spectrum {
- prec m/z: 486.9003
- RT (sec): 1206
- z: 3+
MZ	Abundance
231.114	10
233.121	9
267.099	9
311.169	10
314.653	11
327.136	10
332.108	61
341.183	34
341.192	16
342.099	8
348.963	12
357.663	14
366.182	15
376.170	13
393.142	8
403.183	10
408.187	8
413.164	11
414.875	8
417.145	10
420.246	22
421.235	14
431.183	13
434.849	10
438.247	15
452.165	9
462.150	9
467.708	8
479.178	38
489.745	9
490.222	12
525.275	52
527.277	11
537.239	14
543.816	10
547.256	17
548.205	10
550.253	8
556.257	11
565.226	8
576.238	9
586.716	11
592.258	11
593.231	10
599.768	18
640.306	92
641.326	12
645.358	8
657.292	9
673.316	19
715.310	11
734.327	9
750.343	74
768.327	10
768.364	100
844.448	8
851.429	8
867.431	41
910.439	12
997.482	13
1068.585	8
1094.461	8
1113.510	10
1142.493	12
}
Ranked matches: {"LFSDEVQDSPHGK": "99%"}
Molecular formula: C63H95N17O23 | Theoretical neutral mass: 1457.6787 Da | Share of listed intensity explained: 55% | Backbone bonds with an ion: 9 of 12 | Organism: Caulobacter vibrioides | Observed mass: 1457.679 Da
Fragment assignments: 768.364 y7; 640.306 y6; 750.343 y7-H2O; 332.108 int SDE; 525.275 y5; 867.431 y8; 479.178 int FSDE; 673.316 y12++; 599.768 y11++; 547.256 y10-H2O++; 341.192 y3; 438.247 y4; 376.170 y7-NH3++; 490.222 y9-NH3++; 556.257 y10++; 592.258 b5; 489.745 y9-H2O++; 1094.461 y10-NH3

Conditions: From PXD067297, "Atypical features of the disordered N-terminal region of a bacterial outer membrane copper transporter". organism=Caulobacter vibrioides NA1000. Sample conditions: strain: NA1000; medium: PYE. The digestion used trypsin. Data were collected on timsTOF Pro.